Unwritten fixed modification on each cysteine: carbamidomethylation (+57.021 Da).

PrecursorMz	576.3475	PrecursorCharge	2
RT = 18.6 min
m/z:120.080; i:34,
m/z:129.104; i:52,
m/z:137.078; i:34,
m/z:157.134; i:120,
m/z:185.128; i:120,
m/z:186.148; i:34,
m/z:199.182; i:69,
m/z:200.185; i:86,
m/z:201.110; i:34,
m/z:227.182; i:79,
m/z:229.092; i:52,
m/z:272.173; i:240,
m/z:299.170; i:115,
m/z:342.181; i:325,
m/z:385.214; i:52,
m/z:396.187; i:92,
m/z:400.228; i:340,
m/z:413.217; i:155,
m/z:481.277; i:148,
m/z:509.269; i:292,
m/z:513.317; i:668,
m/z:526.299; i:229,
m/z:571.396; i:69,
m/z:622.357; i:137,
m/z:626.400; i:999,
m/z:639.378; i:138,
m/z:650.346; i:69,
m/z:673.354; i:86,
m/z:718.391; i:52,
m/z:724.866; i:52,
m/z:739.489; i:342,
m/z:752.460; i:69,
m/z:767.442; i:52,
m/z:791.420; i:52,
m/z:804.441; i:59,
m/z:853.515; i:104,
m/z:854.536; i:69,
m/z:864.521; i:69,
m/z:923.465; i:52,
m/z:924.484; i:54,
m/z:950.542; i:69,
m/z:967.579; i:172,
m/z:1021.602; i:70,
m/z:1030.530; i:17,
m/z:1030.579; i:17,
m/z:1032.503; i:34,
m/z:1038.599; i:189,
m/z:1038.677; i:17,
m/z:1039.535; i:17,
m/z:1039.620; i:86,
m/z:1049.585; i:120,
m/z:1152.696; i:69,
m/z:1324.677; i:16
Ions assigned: y2 272.173, y3 400.228, y4 513.317, y5 626.400, y6 739.489, y7 853.515, y8 967.579, y9 1038.599, b2 185.128, b3 299.170, b4 413.217, b5 526.299, b6 639.378, b7 752.460, y8-NH3 950.542, b4-NH3 396.187, b5-NH3 509.269, b6-NH3 622.357, a2 157.134, internal NN 229.092
Top candidate: IANNLLIQPR, 0.99
Modifications: none
Neutral mass: 1150.680 Da

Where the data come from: Experimental condition: organism: Schwanniomyces etchellsii; strain: CECT 11406; material: yeast cells. Proteins were digested with trypsin. What were the spectra measured on? TripleTOF 6600+.